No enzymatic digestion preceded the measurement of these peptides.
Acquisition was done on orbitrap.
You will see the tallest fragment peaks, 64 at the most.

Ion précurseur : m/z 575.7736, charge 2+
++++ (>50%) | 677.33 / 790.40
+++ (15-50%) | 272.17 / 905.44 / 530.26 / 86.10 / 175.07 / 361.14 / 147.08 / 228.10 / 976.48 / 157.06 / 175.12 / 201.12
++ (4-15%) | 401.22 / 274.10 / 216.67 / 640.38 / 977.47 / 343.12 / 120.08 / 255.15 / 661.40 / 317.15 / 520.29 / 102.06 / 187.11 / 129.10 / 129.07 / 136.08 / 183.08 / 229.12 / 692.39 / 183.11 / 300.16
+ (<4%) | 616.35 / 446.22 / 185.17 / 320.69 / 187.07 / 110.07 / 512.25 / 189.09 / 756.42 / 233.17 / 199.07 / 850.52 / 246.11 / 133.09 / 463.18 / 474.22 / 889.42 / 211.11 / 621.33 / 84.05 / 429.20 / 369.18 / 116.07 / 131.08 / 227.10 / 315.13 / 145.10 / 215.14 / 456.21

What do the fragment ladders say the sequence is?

Precursor neutral mass is 1149.533 Da (m/z 575.7736, charge state 2+).

Reading the y ions from the C-terminus, with water plus a proton (19.018) as the start:
y1 175.12: +156.10 = R
y2 272.17: +97.05 = P
y3 401.22: +129.05 = E
y4 530.26: +129.04 = E
y5 677.33: +147.07 = F
y6 790.40: +113.07 = L/I
y7 905.44: +115.04 = D
y8 976.48: +71.04 = A
From the end of the y ladder to the whole peptide (MH+): 174.06 = a gap that fits A + C, or S + S (order open)

b ladder as read from the N-terminus, with a proton (1.007) as the base:
b2 175.07: +174.06 = a gap that fits A + C, or S + S (order open)
b3 246.11: +71.04 = A
b4 361.14: +115.03 = D
b5 474.22: +113.08 = L/I

Combined: <174.06>ADLFEEPR. These steps give only the mass of each gap. Leu and Ile weigh the same, so both are written L.

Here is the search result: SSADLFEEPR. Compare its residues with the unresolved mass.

174.06 Da is SS, whose residues add up to 174.064.
The peptide's calculated mass is 1149.530 Da.

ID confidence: 99%
Assignments: {"84.05": "E-H2O immonium", "86.10": "L/I immonium", "102.06": "E immonium", "120.08": "F immonium", "147.08": "a2", "157.06": "b2-H2O", "175.07": "b2", "175.12": "y1", "187.07": "internal AD", "201.12": "internal DL-CO", "227.10": "internal EP", "228.10": "b3-H2O", "229.12": "internal DL", "246.11": "b3", "255.15": "y2-NH3", "272.17": "y2", "274.10": "internal SAD", "300.16": "internal ADL", "343.12": "b4-H2O", "361.14": "b4", "401.22": "y3", "446.22": "a5", "456.21": "b5-H2O", "474.22": "b5", "512.25": "y4-H2O", "530.26": "y4", "677.33": "y5", "790.40": "y6", "905.44": "y7", "976.48": "y8"}